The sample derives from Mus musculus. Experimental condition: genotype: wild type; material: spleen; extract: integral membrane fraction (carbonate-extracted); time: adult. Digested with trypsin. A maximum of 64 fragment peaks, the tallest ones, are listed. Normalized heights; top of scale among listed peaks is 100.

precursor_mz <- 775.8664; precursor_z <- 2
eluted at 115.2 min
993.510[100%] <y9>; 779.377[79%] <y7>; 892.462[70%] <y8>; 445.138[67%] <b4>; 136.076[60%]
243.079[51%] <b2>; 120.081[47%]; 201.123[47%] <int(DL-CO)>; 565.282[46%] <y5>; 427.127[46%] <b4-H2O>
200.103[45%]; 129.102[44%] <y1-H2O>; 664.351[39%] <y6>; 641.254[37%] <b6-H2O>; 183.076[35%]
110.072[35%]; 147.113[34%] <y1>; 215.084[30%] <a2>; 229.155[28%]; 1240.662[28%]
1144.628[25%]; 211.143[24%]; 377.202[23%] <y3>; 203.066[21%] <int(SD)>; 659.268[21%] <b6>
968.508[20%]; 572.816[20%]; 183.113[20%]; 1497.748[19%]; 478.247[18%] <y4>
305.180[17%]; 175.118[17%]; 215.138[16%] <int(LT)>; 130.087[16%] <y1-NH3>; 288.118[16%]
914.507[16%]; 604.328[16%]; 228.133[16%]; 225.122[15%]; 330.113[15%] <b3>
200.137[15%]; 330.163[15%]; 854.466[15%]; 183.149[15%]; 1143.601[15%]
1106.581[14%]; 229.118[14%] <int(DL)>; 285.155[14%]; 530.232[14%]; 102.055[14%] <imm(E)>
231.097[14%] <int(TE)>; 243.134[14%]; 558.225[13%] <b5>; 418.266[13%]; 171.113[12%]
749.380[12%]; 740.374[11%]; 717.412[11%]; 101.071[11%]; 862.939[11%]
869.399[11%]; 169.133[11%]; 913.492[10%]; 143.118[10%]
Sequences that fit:
1. C[+39.9949]VSDLTLDVSTTEK: 0.75
2. something unlisted: 0.25
Neutral mass: 1549.718 Da